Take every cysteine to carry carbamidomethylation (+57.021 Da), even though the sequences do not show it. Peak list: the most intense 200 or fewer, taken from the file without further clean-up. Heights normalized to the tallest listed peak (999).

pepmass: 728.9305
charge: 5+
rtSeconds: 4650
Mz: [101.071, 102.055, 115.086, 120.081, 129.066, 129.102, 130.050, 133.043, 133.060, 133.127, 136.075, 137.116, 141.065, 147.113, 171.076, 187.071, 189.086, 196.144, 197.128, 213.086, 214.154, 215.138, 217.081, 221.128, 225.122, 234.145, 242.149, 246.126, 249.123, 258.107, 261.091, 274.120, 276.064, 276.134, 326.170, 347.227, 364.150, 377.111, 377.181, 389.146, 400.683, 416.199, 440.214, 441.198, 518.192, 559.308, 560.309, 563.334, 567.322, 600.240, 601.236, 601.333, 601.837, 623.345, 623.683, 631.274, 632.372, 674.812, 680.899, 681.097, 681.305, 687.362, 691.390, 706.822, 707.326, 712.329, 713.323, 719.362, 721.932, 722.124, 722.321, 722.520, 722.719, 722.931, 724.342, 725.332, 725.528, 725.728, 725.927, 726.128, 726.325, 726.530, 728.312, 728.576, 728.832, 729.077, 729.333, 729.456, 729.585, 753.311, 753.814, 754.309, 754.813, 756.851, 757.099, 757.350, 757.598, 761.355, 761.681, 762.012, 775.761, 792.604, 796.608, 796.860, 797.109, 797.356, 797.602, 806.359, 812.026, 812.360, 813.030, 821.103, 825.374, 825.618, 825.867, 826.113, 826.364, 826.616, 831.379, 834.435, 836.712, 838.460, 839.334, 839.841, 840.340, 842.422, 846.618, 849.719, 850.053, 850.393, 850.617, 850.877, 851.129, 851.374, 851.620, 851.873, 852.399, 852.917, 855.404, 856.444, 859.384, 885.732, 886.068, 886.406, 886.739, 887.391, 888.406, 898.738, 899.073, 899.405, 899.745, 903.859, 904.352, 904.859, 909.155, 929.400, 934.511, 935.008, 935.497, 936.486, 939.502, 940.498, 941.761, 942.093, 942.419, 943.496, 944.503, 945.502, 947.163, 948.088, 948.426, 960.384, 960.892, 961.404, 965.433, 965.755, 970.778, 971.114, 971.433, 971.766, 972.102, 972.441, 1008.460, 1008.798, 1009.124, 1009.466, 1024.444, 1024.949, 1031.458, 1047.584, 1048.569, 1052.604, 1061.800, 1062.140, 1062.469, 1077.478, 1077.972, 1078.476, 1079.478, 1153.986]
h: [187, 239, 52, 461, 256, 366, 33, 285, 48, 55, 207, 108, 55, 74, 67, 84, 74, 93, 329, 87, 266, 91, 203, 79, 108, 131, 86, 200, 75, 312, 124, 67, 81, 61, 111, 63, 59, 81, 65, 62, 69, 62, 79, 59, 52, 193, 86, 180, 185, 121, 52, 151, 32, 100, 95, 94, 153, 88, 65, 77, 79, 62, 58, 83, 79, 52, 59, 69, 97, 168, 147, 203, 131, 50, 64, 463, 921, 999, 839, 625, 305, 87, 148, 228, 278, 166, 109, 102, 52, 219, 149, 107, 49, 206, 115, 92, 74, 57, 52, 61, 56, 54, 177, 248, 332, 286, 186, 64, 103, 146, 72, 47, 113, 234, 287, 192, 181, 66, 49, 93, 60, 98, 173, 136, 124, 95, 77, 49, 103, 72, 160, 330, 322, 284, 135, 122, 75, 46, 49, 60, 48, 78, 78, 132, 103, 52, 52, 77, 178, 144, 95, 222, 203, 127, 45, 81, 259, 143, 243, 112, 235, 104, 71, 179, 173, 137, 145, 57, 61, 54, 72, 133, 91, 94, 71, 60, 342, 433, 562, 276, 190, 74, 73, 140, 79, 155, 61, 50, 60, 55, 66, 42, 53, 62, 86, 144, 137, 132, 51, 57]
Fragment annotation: 101.071 a1; 102.055 imm E; 120.081 imm F; 129.102 y1-H2O; 133.043 imm C(cam); 136.075 imm Y; 147.113 y1; 214.154 a2; 225.122 b2-NH3; 234.145 y2; 242.149 b2; 326.170 b3-NH3; 364.150 internal SEF; 377.111 internal TDC; 389.146 internal DCI; 440.214 b4-H2O; 441.198 b4-NH3; 600.240 b5-H2O; 601.236 b5-NH3; 713.323 b6-H2O; 724.342 b12-NH3 2+; 725.332 prec-H2O 5+; 725.528 prec-NH3 5+; 725.728 prec-NH3 5+ isotope; 725.927 prec-NH3 5+ 2nd isotope; 726.128 prec-NH3 5+ 3rd isotope; 726.325 y17 3+; 753.311 y11 2+; 753.814 y11 2+ isotope; 754.309 y11 2+ 2nd isotope; 754.813 y11 2+ 3rd isotope; 812.026 y19 3+; 812.360 y19 3+ isotope; 839.334 y13 2+; 839.841 y13 2+ isotope; 840.340 y13 2+ 2nd isotope; 849.719 y20 3+; 850.053 y20 3+ isotope; 850.393 y20 3+ 2nd isotope; 852.917 b14-NH3 2+; 898.738 y21 3+; 899.073 y21 3+ isotope; 899.405 y21 3+ 2nd isotope; 899.745 y21 3+ 3rd isotope; 903.859 y14 2+; 929.400 b8-H2O; 941.761 y22 3+; 942.093 y22 3+ isotope; 942.419 y22 3+ 2nd isotope; 960.384 y15 2+; 960.892 y15 2+ isotope; 970.778 y23 3+; 971.114 y23 3+ isotope; 1008.460 y24 3+; 1008.798 y24 3+ isotope; 1009.124 y24 3+ 2nd isotope; 1009.466 y24 3+ 3rd isotope; 1024.444 y16 2+; 1024.949 y16 2+ isotope; 1061.800 y25 3+; 1062.140 y25 3+ isotope; 1062.469 y25 3+ 2nd isotope
First choice: QLTDCISEFLKEEKLEGDNRYFCENCQSK (90%)
PTMs: only the fixed ones | Molecular formula: C153H238N42O55S3 | Monoisotopic mass: 3639.6280 Da | Error: -3.3 ppm | From protein: Ubiquitin carboxyl-terminal hydrolase 48 (USP48, Q86UV5) | Observed mass: 3639.616 Da | Order not fixed by the main ion series: Q1-L2, T3-D4, K11-E12, G17-D18, N19-Q27

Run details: The sample was sourced from Homo sapiens. Recorded for this sample: extract: whole proteome; method: triplex SILAC (light/medium/heavy), basic reversed-phase fractionation, Q Exactive; silac mix: light lenalidomide 1 uM, medium lenalidomide 10 uM, heavy DMSO; fraction: 10. Proteins were subjected to digestion with trypsin. Fragmentation was done with HCD.